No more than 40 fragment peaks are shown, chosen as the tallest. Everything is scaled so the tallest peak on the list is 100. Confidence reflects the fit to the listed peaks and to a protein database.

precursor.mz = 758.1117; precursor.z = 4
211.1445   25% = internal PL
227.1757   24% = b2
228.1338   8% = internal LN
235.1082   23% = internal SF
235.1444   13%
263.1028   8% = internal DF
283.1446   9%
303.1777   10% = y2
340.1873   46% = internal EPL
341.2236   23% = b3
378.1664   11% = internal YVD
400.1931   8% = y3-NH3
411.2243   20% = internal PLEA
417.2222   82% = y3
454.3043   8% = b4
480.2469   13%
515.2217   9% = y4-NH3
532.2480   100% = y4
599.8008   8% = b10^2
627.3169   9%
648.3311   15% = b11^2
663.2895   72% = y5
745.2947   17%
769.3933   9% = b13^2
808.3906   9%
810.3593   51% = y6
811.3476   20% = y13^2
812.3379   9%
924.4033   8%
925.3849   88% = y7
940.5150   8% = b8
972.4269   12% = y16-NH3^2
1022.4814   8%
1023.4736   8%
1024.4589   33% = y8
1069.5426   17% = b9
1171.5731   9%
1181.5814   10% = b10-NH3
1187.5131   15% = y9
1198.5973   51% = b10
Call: LLNIKNDEEEPLEASFYVDFMN(deam)NQR
Estimated confidence: 98%
Chemical formula: C133H201N33O46S
Calculated mass: 3028.4124 Da
Precursor error: +1.7 ppm
Share of listed intensity explained: 88%
Cleavages seen: 17 of 24
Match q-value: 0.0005
Neutral mass: 3028.418 Da

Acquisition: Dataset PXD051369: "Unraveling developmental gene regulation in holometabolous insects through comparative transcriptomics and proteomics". Sample origin: Bombyx mori. Cleavage enzyme: trypsin. Fragmentation by HCD; spectra measured on Orbitrap Exploris 480.